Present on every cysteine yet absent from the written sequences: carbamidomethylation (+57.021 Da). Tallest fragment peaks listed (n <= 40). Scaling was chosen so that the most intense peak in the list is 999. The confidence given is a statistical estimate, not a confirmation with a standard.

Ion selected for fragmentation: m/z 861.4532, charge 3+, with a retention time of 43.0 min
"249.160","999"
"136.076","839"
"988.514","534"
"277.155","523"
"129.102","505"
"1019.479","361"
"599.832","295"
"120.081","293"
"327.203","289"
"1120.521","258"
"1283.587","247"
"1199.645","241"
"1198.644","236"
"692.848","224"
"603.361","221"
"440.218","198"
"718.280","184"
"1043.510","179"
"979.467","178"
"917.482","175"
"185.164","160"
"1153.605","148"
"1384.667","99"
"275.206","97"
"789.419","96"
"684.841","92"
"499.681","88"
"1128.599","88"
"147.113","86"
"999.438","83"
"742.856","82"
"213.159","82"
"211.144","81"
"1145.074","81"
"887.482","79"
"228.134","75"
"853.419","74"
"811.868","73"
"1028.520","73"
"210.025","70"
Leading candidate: YLYVDKNFINNPLAQADWAAKK
Probability: 0.90
Alternative assignments: -
PTMs: none; Intensity explained: 71%; Bonds covered: 10 of 21; From protein: Myosin-9 (MYH9, P35579); Position in protein: 9-30; Organism: Homo sapiens; Residues the ladder does not order: Y1-L2, V4-F8, I9-N11, P12-L13, A16-D17, W18-A20
Assignments:
imm F 120.081
y1-18 129.102
imm Y 136.076
y1 147.113
internal-PL 211.144
internal-IN 228.134
a2 249.160
y2 275.206
b2 277.155
b3 440.218
y11(2+) 599.832
y5 603.361
b11(2+) 692.848
y7 789.419
y8 917.482
y9 988.514
b8 1043.510
y20-17(2+) 1145.074
y20(2+) 1153.605
y11 1198.644
y11 M+1 1199.645
b11 1384.667

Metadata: Source species: Homo sapiens. Cleaved with trypsin. Fragmentation was done with HCD.